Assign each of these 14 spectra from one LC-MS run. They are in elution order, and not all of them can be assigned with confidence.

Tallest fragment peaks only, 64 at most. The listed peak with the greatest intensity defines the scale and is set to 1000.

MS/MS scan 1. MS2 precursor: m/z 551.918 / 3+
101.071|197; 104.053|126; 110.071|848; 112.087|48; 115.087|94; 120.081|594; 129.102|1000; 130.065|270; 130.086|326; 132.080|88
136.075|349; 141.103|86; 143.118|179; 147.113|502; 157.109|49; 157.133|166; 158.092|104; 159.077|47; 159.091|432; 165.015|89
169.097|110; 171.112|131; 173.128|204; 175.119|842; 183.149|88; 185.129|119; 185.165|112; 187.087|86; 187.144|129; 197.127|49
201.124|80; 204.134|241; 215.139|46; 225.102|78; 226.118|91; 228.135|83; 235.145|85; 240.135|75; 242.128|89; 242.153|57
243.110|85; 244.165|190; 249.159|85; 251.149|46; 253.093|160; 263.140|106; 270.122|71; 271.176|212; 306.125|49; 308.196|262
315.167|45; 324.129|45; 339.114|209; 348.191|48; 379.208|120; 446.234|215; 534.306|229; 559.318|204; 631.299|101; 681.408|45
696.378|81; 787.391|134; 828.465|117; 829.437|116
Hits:
* MWDHAW(ox)NHINQGK selected as M+1: 30%
* MW(ox)DHAWNHINQGK selected as M+1: 25%
* M(ox)WDHAWNHINQGK selected as M+1: 20%
* MWDH(ox)AWNHINQGK selected as M+1: 10%
* something unlisted: 15%
Ions assigned (first sequence): y1 at 147.113, y2 at 204.134, y4 at 446.234, y5 at 559.318, y6 at 696.378, y1-H2O at 129.102, y1-NH3 at 130.086, y3-NH3 at 315.167, internal DHA at 324.129, immonium Q at 101.071, immonium M at 104.053, immonium H at 110.071, immonium W at 159.091

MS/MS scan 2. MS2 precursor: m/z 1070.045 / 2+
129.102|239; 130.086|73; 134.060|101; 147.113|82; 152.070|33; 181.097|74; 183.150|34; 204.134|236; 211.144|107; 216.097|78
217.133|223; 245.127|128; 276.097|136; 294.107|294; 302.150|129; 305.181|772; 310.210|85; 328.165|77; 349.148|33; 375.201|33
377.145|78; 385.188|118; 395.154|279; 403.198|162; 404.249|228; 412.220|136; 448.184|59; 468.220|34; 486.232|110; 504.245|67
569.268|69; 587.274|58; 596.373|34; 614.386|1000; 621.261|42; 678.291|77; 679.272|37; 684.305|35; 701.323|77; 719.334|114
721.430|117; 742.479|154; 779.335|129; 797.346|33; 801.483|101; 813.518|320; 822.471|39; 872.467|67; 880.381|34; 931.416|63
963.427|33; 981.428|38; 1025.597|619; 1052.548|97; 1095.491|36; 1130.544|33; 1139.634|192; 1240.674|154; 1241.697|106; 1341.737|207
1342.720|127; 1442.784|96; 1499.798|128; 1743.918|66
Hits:
* YNTPYGTTTNPDAKPIVTGK selected as M+1: 99%
Ions assigned: y1 at 147.113, y2 at 204.134, y3 at 305.181, y4 at 404.249, y6 at 614.386, y7 at 742.479, y8 at 813.518, y10 at 1025.597, y11 at 1139.634, y12 at 1240.674, y13 at 1341.737, y14 at 1442.784, y15 at 1499.798, b7 at 797.346, y1-H2O at 129.102, y1-NH3 at 130.086, y6-H2O at 596.373, b5-H2O at 621.261, b6-H2O at 678.291, b6-NH3 at 679.272, b7-H2O at 779.335, b8-H2O at 880.381, b9-H2O at 981.428, internal PI-CO at 183.150, internal PI at 211.144, internal NT at 216.097, internal PIV at 310.210, internal PDAK at 412.220

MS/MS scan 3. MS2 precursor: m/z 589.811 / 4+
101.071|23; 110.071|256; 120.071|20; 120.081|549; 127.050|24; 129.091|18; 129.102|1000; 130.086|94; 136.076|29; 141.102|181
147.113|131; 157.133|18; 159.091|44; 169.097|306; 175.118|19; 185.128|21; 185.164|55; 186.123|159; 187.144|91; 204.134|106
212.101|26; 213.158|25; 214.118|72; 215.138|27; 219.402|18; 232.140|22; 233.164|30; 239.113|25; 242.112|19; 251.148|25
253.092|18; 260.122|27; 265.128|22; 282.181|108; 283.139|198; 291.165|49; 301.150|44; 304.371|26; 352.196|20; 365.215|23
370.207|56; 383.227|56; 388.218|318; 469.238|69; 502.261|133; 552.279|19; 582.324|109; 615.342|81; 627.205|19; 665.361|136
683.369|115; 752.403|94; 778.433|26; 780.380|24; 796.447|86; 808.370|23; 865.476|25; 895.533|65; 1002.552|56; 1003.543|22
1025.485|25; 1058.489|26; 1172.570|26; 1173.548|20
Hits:
* N(deam)GKPALTLFGDHTHLHINPSGK selected as M+1: 90%
Ions assigned: y1 at 147.113, y2 at 204.134, y3 at 291.165, y4 at 388.218, y5 at 502.261, y6 at 615.342, y7 at 752.403, y8 at 865.476, y9 at 1002.552, y14++ at 780.380, b3 at 301.150, b5 at 469.238, b6 at 582.324, b7 at 683.369, b8 at 796.447, y1-H2O at 129.102, y1-NH3 at 130.086, y2-H2O at 186.123, y4-H2O at 370.207, b3-H2O at 283.139, b7-H2O at 665.361, b8-H2O at 778.433, internal PA-CO at 141.102, internal AL-CO at 157.133, internal PA at 169.097, internal AL at 185.128, internal LT-CO at 187.144, internal NP at 212.101, internal LT at 215.138, internal HT at 239.113, internal PSG at 242.112, internal HL at 251.148, internal DH at 253.092, internal PAL at 282.181, internal THL at 352.196, internal PALT at 383.227, immonium H at 110.071, immonium F at 120.081

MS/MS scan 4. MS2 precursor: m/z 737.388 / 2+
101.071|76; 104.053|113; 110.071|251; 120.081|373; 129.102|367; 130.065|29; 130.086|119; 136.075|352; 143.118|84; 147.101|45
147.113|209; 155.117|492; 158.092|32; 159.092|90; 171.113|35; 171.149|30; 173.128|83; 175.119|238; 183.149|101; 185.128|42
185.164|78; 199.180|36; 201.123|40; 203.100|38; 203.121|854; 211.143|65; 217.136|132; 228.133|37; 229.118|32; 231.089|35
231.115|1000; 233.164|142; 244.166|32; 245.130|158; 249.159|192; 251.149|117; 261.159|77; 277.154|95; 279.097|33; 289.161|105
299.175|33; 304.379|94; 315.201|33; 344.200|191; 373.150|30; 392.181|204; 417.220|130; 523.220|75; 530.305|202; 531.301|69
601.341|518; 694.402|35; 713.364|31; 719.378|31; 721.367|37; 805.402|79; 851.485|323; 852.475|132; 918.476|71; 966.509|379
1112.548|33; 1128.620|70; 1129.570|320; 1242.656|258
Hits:
* VMLYDLHALQNR selected as M+1: 99%
Ions assigned: y1 at 175.119, y2 at 289.161, y3 at 417.220, y4 at 530.305, y5 at 601.341, y7 at 851.485, y8 at 966.509, y9 at 1129.570, y10 at 1242.656, b2 at 231.115, b3 at 344.200, y1-NH3 at 158.092, y6-NH3 at 721.367, y9-NH3 at 1112.548, a2 at 203.121, internal AL at 185.128, internal DL-CO at 201.123, internal ML-CO at 217.136, internal DL at 229.118, internal ML at 245.130, internal LY-CO at 249.159, internal LH at 251.149, internal LY at 277.154, internal YD at 279.097, internal LYD at 392.181, internal MLYD at 523.220, immonium Q at 101.071, immonium M at 104.053, immonium H at 110.071, immonium Y at 136.075

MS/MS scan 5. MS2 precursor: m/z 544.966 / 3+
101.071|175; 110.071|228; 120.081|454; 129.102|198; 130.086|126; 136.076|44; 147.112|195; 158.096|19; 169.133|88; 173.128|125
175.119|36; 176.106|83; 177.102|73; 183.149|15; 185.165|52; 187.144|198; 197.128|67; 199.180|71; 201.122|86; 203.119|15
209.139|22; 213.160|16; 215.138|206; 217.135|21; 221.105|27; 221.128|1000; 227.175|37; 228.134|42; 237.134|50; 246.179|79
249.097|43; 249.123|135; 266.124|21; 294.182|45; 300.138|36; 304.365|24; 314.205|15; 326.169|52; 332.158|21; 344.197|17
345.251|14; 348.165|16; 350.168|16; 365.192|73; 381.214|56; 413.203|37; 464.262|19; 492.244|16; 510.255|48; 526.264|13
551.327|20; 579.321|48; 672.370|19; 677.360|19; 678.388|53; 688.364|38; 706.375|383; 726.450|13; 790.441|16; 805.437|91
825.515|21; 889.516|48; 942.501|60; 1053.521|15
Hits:
* TFTLVQHVPVESFK selected as M+1: 99%
Ions assigned: y1 at 147.112, y2 at 294.182, y3 at 381.214, y4 at 510.255, y6 at 706.375, y7 at 805.437, y8 at 942.501, b2 at 249.123, b3 at 350.168, y1-H2O at 129.102, y1-NH3 at 130.086, y4-H2O at 492.244, y6-H2O at 688.364, b3-H2O at 332.158, b6-H2O at 672.370, a2 at 221.128, internal VP-CO at 169.133, internal LV-CO at 185.165, internal TL-CO at 187.144, internal VP at 197.128, internal HV-CO at 209.139, internal LV at 213.160, internal TL at 215.138, internal VQ at 228.134, internal HV at 237.134, internal QH at 266.124, internal TLV at 314.205, internal PVE at 326.169, internal VQH at 365.192, internal PVES at 413.203, internal VQHV at 464.262, immonium Q at 101.071, immonium H at 110.071, immonium F at 120.081

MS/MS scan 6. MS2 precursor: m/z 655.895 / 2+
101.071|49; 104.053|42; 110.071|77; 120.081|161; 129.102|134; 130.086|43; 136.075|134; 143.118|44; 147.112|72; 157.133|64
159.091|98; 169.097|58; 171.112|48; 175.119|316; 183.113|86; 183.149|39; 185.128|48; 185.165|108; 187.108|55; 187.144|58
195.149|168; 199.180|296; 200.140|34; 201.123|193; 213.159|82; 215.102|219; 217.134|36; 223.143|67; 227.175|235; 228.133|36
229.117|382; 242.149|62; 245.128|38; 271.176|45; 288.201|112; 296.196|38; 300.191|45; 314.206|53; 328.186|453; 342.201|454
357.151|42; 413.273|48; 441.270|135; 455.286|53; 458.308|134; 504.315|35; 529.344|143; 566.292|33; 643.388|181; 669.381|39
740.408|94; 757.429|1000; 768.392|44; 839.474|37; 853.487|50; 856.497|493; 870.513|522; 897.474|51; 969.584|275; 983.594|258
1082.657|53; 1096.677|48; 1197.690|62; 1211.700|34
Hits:
* DLLLVNFHVLK: 75%
* something unlisted: 25%
Ions assigned: y1 at 147.112, y5 at 643.388, y6 at 757.429, y7 at 856.497, y8 at 969.584, y9 at 1082.657, b2 at 229.117, b3 at 342.201, b4 at 455.286, y1-H2O at 129.102, y1-NH3 at 130.086, y6-NH3 at 740.408, y7-NH3 at 839.474, a2 at 201.123, a3 at 314.206, internal LV-CO at 185.165, internal LL-CO at 199.180, internal LV at 213.159, internal LL at 227.175, immonium H at 110.071, immonium F at 120.081

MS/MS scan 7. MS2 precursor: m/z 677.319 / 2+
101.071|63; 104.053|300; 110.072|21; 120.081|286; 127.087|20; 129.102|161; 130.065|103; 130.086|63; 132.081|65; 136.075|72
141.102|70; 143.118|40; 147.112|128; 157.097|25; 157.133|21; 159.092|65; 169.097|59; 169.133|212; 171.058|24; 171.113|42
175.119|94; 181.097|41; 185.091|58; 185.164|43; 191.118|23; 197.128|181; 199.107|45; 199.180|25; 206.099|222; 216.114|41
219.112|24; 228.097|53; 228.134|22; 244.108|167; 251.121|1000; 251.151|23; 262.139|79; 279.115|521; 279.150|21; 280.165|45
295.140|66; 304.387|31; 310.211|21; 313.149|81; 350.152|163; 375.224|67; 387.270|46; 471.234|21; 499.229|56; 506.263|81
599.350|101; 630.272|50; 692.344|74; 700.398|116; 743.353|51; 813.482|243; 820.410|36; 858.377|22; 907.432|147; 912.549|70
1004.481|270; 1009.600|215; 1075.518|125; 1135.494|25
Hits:
* MFAPSQWMLDK: 75%
* something unlisted: 25%
Ions assigned: y1 at 147.112, y2 at 262.139, y3 at 375.224, y4 at 506.263, y5 at 692.344, y6 at 820.410, y7 at 907.432, y8 at 1004.481, y9 at 1075.518, b2 at 279.115, b3 at 350.152, y1-H2O at 129.102, y1-NH3 at 130.086, a2 at 251.121, internal AP-CO at 141.102, internal PS-CO at 157.097, internal AP at 169.097, internal PS at 185.091, internal FA-CO at 191.118, internal FA at 219.112, internal PSQ-H2O at 295.140, internal PSQ at 313.149, internal PSQW at 499.229, internal PSQWM at 630.272, internal PSQWML at 743.353, immonium Q at 101.071, immonium M at 104.053, immonium F at 120.081, immonium W at 159.092

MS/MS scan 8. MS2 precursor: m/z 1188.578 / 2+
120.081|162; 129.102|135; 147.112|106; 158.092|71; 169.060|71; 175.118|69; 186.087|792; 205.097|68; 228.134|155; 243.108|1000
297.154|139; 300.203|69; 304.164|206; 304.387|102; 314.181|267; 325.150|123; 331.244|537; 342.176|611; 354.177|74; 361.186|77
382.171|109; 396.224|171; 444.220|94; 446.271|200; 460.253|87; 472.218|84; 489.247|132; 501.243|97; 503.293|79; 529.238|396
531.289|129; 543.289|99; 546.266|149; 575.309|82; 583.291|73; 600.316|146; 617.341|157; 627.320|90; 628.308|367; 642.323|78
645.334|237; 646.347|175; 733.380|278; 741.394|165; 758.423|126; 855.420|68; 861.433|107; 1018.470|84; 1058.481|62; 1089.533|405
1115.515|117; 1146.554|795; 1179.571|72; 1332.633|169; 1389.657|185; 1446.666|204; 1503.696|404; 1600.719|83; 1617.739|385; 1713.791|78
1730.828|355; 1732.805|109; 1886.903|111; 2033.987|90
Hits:
* NAGVFGVLNGGSWGPM(ox)QNAEARK: 25%
* NAGVFGVLNGGSW(ox)GPMQNAEARK: 10%
* something unlisted: 65%
Ions assigned (first sequence): y1 at 147.112, y4 at 503.293, b2 at 186.087, b3 at 243.108, b4 at 342.176, b5 at 489.247, b6 at 546.266, b7 at 645.334, b8 at 758.423, b22++ at 1115.515, y1-H2O at 129.102, y15-H2O at 1600.719, b2-NH3 at 169.060, b4-NH3 at 325.150, b5-NH3 at 472.218, b6-NH3 at 529.238, b7-H2O at 627.320, b7-NH3 at 628.308, b8-NH3 at 741.394, a2 at 158.092, a4 at 314.181, a7 at 617.341, precursor-H2O++ at 1179.571, internal FG at 205.097, internal LN at 228.134, internal GVF at 304.164, internal GVFG at 361.186, immonium F at 120.081

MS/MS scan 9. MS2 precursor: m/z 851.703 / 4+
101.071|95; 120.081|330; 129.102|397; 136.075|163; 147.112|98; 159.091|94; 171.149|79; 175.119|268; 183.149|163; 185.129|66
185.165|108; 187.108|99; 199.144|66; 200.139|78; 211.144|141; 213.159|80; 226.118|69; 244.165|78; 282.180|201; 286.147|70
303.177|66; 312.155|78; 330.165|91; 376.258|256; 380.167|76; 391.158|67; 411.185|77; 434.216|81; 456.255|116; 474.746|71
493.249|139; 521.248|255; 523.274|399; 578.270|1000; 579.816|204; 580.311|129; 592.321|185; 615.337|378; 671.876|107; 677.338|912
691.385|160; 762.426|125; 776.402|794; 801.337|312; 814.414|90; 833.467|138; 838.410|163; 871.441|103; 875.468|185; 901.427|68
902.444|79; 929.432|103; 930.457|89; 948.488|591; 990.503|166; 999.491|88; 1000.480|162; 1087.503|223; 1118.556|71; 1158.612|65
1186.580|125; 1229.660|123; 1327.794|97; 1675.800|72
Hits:
* NGAHLVVAADPLALVAAKP(ox)PSEFGADVVVGSMQR selected as M+1: 50%
* NGAHLVVAADPLALVAAKPP(ox)SEFGADVVVGSMQR selected as M+1: 50%
Ions assigned (first sequence): y1 at 175.119, y2 at 303.177, y3 at 434.216, y4 at 521.248, y5 at 578.270, y6 at 677.338, y7 at 776.402, y8 at 875.468, y9 at 990.503, y11 at 1118.556, b4 at 380.167, b5 at 493.249, b6 at 592.321, b7 at 691.385, b8 at 762.426, b9 at 833.467, b10 at 948.488, b10++ at 474.746, b11++ at 523.274, b12 at 1158.612, b12++ at 579.816, b13 at 1229.660, b13++ at 615.337, b14++ at 671.876, y2-NH3 at 286.147, y6-H2O++ at 330.165, internal VV-CO at 171.149, internal PL-CO at 183.149, internal LA at 185.129, internal LV-CO at 185.165, internal VV at 199.144, internal AK at 200.139, internal PL at 211.144, internal LV at 213.159, internal PLA at 282.180, internal FGAD at 391.158, immonium Q at 101.071, immonium F at 120.081

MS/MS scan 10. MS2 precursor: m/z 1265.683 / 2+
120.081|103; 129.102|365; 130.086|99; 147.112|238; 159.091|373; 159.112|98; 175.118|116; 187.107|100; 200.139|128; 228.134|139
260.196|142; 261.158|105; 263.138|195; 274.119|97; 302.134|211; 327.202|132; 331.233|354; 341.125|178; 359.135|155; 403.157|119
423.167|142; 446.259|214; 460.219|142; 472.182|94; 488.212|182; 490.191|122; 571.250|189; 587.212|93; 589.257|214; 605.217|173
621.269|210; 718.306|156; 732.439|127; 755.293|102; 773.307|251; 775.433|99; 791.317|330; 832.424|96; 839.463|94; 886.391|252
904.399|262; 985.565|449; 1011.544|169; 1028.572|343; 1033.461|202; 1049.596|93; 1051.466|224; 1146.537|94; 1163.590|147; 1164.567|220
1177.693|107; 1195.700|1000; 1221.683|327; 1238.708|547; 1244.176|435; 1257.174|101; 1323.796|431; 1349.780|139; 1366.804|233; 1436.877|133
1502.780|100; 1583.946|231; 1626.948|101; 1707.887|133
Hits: not identified

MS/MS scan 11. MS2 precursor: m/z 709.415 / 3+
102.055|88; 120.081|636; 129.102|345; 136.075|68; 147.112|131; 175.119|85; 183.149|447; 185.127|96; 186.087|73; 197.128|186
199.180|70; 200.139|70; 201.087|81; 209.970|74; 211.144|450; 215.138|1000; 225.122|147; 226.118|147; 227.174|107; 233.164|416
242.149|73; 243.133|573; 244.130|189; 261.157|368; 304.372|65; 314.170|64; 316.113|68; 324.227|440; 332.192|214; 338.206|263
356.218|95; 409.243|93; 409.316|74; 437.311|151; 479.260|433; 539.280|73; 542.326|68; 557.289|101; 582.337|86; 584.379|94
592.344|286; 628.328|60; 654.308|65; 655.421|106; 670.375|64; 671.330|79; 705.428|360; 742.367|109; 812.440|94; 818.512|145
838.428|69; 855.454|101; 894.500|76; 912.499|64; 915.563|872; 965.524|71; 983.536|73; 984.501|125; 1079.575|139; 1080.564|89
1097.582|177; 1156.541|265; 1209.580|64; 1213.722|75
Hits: no confident match

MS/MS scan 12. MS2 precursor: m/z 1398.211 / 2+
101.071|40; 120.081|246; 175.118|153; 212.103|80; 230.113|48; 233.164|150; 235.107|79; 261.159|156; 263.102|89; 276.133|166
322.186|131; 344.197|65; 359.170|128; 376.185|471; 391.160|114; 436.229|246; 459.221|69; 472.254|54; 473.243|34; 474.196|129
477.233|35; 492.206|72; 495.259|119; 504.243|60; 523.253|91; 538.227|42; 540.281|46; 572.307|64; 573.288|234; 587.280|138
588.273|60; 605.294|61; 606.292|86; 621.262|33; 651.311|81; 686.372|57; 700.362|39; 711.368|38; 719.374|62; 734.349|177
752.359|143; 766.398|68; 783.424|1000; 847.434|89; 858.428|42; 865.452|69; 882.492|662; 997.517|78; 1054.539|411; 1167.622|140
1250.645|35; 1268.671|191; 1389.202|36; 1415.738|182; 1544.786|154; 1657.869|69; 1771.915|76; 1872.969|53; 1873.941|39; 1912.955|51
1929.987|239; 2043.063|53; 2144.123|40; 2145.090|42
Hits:
* FLDFQTIGTNLEFTIGDVPLHNFR selected as M+1: 99%
Ions assigned: y1 at 175.118, y2 at 322.186, y3 at 436.229, y4 at 573.288, y5 at 686.372, y6 at 783.424, y7 at 882.492, y8 at 997.517, y9 at 1054.539, y10 at 1167.622, y11 at 1268.671, y12 at 1415.738, y13 at 1544.786, y14 at 1657.869, y15 at 1771.915, y16 at 1872.969, y17 at 1929.987, y18 at 2043.063, y19 at 2144.123, b2 at 261.159, b3 at 376.185, b4 at 523.253, b5 at 651.311, b6 at 752.359, b11 at 1250.645, y6-NH3 at 766.398, b6-H2O at 734.349, b7-H2O at 847.434, a2 at 233.164, a4 at 495.259, precursor-NH3++ at 1389.202, internal QT-H2O at 212.103, internal QT at 230.113, internal DF-CO at 235.107, internal DF at 263.102, internal FQ at 276.133, internal DFQ at 391.160, internal DFQT at 492.206, internal LDFQ at 504.243, immonium Q at 101.071, immonium F at 120.081

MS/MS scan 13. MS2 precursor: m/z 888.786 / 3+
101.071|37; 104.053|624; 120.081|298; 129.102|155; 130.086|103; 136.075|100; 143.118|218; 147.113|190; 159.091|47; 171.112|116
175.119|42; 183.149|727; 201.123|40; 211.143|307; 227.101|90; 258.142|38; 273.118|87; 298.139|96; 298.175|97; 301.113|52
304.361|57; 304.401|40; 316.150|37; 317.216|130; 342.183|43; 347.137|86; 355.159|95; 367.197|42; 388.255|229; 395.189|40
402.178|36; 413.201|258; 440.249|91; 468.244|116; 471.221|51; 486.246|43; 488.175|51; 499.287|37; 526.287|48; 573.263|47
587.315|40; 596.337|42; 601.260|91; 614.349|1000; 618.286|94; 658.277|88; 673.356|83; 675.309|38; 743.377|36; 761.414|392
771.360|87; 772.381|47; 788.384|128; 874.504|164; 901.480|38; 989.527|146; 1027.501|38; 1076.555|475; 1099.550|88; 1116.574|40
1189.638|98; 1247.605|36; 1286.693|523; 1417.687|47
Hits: not identified

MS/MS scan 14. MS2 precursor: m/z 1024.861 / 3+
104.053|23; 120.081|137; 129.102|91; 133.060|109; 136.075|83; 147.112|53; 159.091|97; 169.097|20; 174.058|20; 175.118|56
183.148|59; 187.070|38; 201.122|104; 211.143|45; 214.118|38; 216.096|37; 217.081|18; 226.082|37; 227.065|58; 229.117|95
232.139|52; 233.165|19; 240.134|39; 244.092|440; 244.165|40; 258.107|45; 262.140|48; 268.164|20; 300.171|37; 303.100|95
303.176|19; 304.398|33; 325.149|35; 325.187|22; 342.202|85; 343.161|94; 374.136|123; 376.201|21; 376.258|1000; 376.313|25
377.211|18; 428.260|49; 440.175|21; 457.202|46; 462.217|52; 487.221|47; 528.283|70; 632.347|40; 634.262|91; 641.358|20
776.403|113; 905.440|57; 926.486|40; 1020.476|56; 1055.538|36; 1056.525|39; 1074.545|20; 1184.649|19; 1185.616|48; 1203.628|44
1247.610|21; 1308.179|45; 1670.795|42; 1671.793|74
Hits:
* DLIWLLFDTSLLTSGFNLDEPTQFAGR selected as M+3: 90%
Ions assigned: y1 at 175.118, y2 at 232.139, y3 at 303.176, y7 at 776.403, y8 at 905.440, y9 at 1020.476, y11 at 1247.610, b2 at 229.117, b3 at 342.202, b4 at 528.283, b5 at 641.358, a2 at 201.122, internal NLD at 343.161, immonium F at 120.081, immonium W at 159.091

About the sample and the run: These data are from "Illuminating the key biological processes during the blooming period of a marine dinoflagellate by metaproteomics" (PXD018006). Sample source (organism): Prorocentrum donghaiense. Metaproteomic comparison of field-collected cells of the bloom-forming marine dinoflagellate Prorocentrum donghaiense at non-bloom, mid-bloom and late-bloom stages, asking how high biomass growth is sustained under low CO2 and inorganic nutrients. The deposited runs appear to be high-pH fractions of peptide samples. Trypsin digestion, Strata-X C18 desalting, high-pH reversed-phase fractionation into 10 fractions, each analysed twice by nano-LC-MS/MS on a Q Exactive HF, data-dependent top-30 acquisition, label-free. The sample: material: cells (field phytoplankton); setting: coastal sea, dinoflagellate bloom area; extract: tryptic peptides, high-pH reversed-phase fraction. The digest was prepared with trypsin. Fragmentation was carried out by HCD, with Q Exactive HF as the instrument.